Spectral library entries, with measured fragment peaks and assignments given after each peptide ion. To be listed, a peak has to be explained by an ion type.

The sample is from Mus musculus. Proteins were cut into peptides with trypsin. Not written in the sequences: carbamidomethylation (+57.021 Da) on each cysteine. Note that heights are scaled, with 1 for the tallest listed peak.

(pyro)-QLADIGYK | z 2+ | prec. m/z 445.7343
- 101.071 0.151 "imm(Q)"
- 129.102 0.959 "y1-H2O"
- 130.086 0.409 "y1-NH3"
- 136.076 0.211 "imm(Y)"
- 147.113 1.000 "y1"
- 197.128 0.635 "a2"
- 225.122 0.123 "b2"
- 310.176 0.177 "y2"
- 367.197 0.665 "y3"
- 411.188 0.182 "b4"
- 462.270 0.745 "y4-H2O"
- 480.281 0.389 "y4"
- 595.309 0.392 "y5"
- 666.344 0.372 "y6"
Probability: 99%

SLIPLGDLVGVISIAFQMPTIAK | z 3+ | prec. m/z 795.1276
- 104.053 0.089 "imm(M)"
- 120.081 0.285 "imm(F)"
- 129.102 0.103 "y1-H2O"
- 147.113 0.082 "y1"
- 171.113 0.067 "internal-LG"
- 173.128 0.558 "a2"
- 183.113 0.067 "b2-H2O"
- 183.150 0.105 "internal-IP-CO"
- 201.123 1.000 "b2"
- 211.144 0.074 "internal-IP"
- 218.150 0.197 "y2"
- 254.150 0.194 "internal-SIA-H2O"
- 272.160 0.083 "internal-SIA"
- 276.134 0.113 "internal-FQ"
- 294.181 0.059 "internal-PTI-H2O"
- 312.191 0.062 "internal-PTI"
- 314.207 0.223 "b3"
- 331.236 0.059 "y3"
- 347.172 0.112 "internal-AFQ"
- 496.275 0.211 "internal-PLGDL"
- 529.334 0.656 "y5"
- 595.344 0.266 "internal-PLGDLV"
- 660.375 0.395 "y6"
- 771.405 0.143 "y7-NH3"
- 788.431 0.230 "y7"
- 935.501 0.453 "y8"
- 1006.538 0.472 "y9"
- 1046.629 0.113 "b11-H2O"
- 1064.631 0.085 "b11"
- 1119.619 0.111 "y10"
- 1206.655 0.237 "y11"
- 1319.743 0.118 "y12"
- 1475.828 0.118 "y14"
Probability: 99%

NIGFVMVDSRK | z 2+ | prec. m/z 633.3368
- 104.053 0.204 "imm(M)"
- 120.081 0.226 "imm(F)"
- 129.102 0.178 "y1-H2O"
- 130.086 0.087 "y1-NH3"
- 143.117 0.042 "internal-IG-CO"
- 147.113 0.143 "y1"
- 171.111 0.040 "internal-IG"
- 200.139 1.000 "a2"
- 205.096 0.057 "internal-GF"
- 211.107 0.045 "b2-NH3"
- 228.134 0.464 "b2"
- 268.128 0.038 "b3-NH3"
- 285.155 0.227 "b3"
- 304.165 0.072 "internal-GFV"
- 390.246 0.317 "y3"
- 404.228 0.070 "a4"
- 417.727 0.032 "y7^2"
- 432.225 0.076 "b4"
- 505.277 0.095 "y4"
- 519.772 0.105 "y9^2"
- 576.320 0.035 "y10^2"
- 604.340 0.133 "y5"
- 735.380 0.420 "y6"
- 834.448 0.337 "y7"
- 981.518 0.140 "y8"
- 1021.523 0.046 "y9-NH3"
- 1038.539 0.922 "y9"
Probability: 99%

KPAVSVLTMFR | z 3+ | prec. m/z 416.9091
- 158.092 0.103 "y1-NH3"
- 175.119 1.000 "y1"
- 268.164 0.091 "internal-PAV"
- 305.161 0.162 "y2-NH3"
- 322.187 0.329 "y2"
- 453.230 0.301 "y3"
- 465.280 0.129 "b5-H2O"
- 483.294 0.232 "b5"
- 554.276 0.885 "y4"
- 554.364 0.093 "a6"
- 564.351 0.084 "b6-H2O"
- 582.360 0.576 "b6"
- 667.361 0.253 "y5"
Probability: 99%